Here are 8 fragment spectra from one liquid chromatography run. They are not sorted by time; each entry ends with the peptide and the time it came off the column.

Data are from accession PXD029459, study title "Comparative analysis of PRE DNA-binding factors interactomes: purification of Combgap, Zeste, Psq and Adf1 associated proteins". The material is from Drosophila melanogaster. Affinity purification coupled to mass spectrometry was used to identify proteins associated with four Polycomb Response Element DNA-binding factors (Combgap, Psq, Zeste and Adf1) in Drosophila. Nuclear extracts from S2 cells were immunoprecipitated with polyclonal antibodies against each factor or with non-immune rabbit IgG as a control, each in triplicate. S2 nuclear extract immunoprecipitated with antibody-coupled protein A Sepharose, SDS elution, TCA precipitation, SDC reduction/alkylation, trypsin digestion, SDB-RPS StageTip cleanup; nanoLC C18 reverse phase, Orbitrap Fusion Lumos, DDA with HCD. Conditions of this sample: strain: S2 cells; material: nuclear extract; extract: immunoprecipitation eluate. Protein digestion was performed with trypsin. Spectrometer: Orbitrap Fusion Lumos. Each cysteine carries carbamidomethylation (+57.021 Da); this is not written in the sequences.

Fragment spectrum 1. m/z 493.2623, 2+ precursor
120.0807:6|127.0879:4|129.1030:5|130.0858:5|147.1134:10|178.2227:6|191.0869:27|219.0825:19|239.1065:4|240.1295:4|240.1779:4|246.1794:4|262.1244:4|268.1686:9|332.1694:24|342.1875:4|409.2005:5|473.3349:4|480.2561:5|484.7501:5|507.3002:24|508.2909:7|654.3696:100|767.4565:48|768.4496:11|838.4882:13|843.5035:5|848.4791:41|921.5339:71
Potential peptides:
1. M(ox)AIFGGFVK [0.99]
Assigned peaks: 147.11 y1 +K, 246.18 y2 +V, 507.30 y5 +GGF, 654.37 y6 +F, 767.46 y7 +I, 838.49 y8 +A, 219.08 b2 +M(ox)A, 332.17 b3 +I, 129.10 y1-H2O, 130.09 y1-NH3, 268.17 b3-CH4SO, 191.09 a2, 484.75 prec-NH3++, 262.12 int. FGG, 120.08 imm. F
RT (min): 51.8

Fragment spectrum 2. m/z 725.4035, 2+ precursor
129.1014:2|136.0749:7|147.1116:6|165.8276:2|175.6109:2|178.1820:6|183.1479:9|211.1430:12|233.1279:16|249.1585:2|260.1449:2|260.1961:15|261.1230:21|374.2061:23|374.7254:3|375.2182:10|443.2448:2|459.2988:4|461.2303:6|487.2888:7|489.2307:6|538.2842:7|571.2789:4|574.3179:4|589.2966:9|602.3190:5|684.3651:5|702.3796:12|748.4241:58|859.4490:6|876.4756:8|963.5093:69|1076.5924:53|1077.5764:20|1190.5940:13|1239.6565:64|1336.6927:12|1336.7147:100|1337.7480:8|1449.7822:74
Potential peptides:
1. IPYLSQPLYDLK [0.99]
Assigned peaks: 147.11 y1 +K, 260.20 y2 +L, 375.22 y3 +D, 538.28 y4 +Y, 748.42 y6 +PL, 876.48 y7 +Q, 963.51 y8 +S, 1076.59 y9 +L, 1239.66 y10 +Y, 1336.71 y11 +P, 211.14 b2 +IP, 374.21 b3 +Y, 487.29 b4 +L, 574.32 b5 +S, 702.38 b6 +Q, 1190.59 b10, 129.10 y1-H2O, 859.45 y7-NH3, 684.37 b6-H2O, 183.15 a2, 1449.78 prec, 233.13 int. PY-CO, 261.12 int. PY, 489.23 int. PLYD, 589.30 int. PYLSQ, 602.32 int. PLYDL, 136.07 imm. Y
RT (min): 59.8

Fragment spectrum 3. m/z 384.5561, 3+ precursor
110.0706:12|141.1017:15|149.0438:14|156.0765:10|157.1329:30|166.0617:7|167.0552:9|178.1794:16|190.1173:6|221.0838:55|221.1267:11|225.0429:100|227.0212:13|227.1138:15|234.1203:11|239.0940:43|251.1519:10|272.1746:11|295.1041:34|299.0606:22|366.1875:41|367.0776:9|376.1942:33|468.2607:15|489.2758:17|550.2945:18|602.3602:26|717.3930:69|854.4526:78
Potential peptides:
1. AIIHDILNSR [0.99]
Assigned peaks: 376.19 y3 +NSR, 489.28 y4 +L, 602.36 y5 +I, 717.39 y6 +D, 854.45 y7 +H, 550.29 b5, 157.13 a2, 110.07 imm. H
RT (min): 39.1

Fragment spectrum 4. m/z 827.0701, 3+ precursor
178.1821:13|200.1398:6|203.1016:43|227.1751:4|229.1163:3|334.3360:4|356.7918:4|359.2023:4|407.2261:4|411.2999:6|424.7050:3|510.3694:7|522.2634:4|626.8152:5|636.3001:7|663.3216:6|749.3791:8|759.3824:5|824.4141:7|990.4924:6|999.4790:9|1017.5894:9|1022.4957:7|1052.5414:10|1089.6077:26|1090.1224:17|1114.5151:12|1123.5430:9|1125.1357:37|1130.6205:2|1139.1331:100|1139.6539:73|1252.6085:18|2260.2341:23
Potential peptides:
1. KAPPTAEELDAELDSYINDM(ox)KI [0.99]
Assigned peaks: 407.23 y3 +M(ox)KI, 522.26 y4 +D, 636.30 y5 +N, 749.38 y6 +I, 999.48 y8 +SY, 1114.52 y9 +D, 200.14 b2 +KA, 824.41 b8, 1052.54 b10 +LD, 1123.54 b11 +A, 1252.61 b12 +E, 626.82 b12++
RT (min): 63.7

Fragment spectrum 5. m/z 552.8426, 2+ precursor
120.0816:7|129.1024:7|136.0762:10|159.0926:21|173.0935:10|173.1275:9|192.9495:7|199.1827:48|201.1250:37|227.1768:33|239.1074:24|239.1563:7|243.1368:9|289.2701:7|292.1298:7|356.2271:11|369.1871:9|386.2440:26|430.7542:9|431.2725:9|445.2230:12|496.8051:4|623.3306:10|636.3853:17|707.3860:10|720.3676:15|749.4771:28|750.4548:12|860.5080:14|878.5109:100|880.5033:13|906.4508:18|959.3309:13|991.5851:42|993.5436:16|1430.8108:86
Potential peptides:
1. LLEIIHPAAK [0.99]
Assigned peaks: 386.24 y4, 636.39 y6 +IH, 749.48 y7 +I, 878.51 y8 +E, 991.59 y9 +L, 227.18 b2 +LL, 129.10 y1-H2O, 201.13 y2-NH3, 860.51 y8-H2O, 430.75 y8-H2O++, 199.18 a2, 243.14 int. LE
RT (min): 35.0

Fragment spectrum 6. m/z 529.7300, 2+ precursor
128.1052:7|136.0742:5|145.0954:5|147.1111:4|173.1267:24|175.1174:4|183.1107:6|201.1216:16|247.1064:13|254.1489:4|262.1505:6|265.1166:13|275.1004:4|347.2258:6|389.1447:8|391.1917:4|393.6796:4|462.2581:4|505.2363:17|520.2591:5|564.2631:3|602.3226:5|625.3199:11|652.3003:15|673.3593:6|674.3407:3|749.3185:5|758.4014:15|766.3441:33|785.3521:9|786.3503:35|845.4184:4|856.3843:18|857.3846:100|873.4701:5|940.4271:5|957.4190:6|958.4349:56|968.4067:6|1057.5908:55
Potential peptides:
1. EYNFNESR [0.99]
Assigned peaks: 175.12 y1 +R, 262.15 y2 +S, 391.19 y3 +E, 505.24 y4 +N, 652.30 y5 +F, 766.34 y6 +N, 749.32 y6-NH3, 275.10 b2-H2O, 389.14 b3-H2O, 265.12 a2, 136.07 imm. Y
RT (min): 23.2

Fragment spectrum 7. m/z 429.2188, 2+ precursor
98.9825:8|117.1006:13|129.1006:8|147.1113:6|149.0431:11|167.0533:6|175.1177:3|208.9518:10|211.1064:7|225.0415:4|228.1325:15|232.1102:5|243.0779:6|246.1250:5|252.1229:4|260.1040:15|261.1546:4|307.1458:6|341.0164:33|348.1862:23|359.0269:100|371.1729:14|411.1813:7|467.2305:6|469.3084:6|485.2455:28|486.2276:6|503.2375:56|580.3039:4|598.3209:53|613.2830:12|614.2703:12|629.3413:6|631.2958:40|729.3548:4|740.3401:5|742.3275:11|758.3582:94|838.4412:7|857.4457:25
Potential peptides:
1. VCIHSGGK [0.99]
Assigned peaks: 147.11 y1 +K, 261.15 y3 +GG, 348.19 y4 +S, 485.25 y5 +H, 598.32 y6 +I, 758.36 y7 +C, 260.10 b2 +VC, 129.10 y1-H2O, 467.23 y5-H2O, 740.34 y7-H2O, 371.17 y7-NH3++, 232.11 a2, 411.18 int. CIH
RT (min): 14.2

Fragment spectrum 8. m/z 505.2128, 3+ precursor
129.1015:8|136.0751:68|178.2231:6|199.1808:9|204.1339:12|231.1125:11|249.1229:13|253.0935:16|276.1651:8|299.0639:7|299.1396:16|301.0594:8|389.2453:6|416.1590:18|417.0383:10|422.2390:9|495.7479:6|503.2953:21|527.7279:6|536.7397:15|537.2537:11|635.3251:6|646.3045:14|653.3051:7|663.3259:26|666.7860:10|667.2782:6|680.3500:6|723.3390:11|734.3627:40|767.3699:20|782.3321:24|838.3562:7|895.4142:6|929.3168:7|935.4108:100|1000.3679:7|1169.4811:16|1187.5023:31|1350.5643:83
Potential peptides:
1. YYDHPDGEDAFGK [0.99]
Assigned peaks: 204.13 y2 +GK, 422.24 y4 +AF, 723.34 y7 +GED, 838.36 y8 +D, 935.41 y9 +P, 536.74 y10++ +H, 1187.50 y11 +D, 1350.56 y12 +Y, 129.10 y1-H2O, 527.73 y10-H2O++, 1169.48 y11-H2O, 666.79 y12-H2O++, 667.28 y12-NH3++, 299.14 a2, 253.09 int. DH, 416.16 int. YDH, 136.08 imm. Y
RT (min): 24.7